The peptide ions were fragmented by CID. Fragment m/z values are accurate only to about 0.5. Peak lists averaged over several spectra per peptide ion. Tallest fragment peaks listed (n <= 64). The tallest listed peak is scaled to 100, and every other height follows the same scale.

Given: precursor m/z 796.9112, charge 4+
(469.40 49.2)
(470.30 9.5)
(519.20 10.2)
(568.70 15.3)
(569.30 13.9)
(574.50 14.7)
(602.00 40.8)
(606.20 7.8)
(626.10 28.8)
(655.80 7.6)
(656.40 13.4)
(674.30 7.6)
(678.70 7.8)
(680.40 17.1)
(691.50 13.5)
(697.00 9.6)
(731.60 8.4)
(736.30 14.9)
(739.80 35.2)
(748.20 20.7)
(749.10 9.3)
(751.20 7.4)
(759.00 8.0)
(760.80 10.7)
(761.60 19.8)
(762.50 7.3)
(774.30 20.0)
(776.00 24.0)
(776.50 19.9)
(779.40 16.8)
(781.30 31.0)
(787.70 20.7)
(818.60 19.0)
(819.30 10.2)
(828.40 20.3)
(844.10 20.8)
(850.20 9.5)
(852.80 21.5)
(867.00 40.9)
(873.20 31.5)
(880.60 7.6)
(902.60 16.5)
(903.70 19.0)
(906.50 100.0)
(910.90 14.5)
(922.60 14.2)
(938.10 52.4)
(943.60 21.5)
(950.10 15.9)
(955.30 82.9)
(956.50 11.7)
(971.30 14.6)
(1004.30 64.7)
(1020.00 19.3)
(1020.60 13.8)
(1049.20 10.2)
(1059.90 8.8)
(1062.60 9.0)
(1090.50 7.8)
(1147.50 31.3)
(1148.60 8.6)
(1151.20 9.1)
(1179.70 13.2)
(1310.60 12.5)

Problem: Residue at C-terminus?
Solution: R = arginine.

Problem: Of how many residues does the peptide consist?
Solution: It has 27 residues.

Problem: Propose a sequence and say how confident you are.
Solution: RPPIVFHWIPFVGSAVAYGM(+15.99)DPYVFFR (99%)

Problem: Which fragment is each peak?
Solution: 469.40 y3+, 731.60 y5+, 828.40 y6+, 943.60 y7+, 1090.50 y8+, 1147.50 y9+, 1310.60 y10+, 655.80 y10++, 691.50 y11++, 776.50 y13++, 774.30 b13++, 569.30 b15+++, 902.60 b16++, 938.10 b17++, 873.20 b23+++, 906.50 b24+++, 955.30 b25+++, 844.10 b15-H2O++, 1020.00 y18++ or b18++, 470.30 y3+ 13C, 1148.60 y9+ 13C

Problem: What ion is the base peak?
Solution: At m/z 906.50: b24+++, corresponding to the first 24 residues (RPPIVFHWIPFVGSAVAYGMDPYV), charge 3+.

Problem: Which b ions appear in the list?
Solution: b13, b15, b16, b17, b23, b24 and b25.

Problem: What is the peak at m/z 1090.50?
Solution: Ion y8+ is the peak at m/z 1090.50: the last 8 residues (MDPYVFFR), charge 1+.

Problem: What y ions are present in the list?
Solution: y3, y5, y6, y7, y8, y9, y10, y11 and y13.